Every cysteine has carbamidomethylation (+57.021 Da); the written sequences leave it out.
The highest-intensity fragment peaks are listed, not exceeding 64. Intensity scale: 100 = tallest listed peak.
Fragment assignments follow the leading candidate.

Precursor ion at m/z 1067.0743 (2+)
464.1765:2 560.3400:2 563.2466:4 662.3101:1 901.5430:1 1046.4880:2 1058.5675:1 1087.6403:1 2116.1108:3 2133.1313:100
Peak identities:
- 464.1765: b4
- 560.3400: y5
- 563.2466: b5
- 662.3101: b6
- 901.5430: y8
- 1046.4880: b10
- 1087.6403: y10
- 2133.1313: prec
Candidate sequences:
#1 DYNAVVGNNVSVNKVTALQK | 0.90
PTMs: none | Theoretical neutral mass: 2132.1226 Da | Precursor error: +5.4 ppm | Share of listed intensity explained: 97% | Bonds covered: 6 of 19 | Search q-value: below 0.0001 | From protein: T9SS C-terminal target domain-containing protein (D1632_13320, A0A3M7L755)

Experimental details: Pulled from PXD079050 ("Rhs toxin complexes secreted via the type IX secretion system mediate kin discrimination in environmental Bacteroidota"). Organism: Chryseobacterium nematophagum. Recorded for this sample: material: culture supernatant (secreted proteins); genotype: wild type; time: overnight culture; extract: TCA precipitation. The enzyme used for digestion was trypsin. These spectra were measured on timsTOF HT.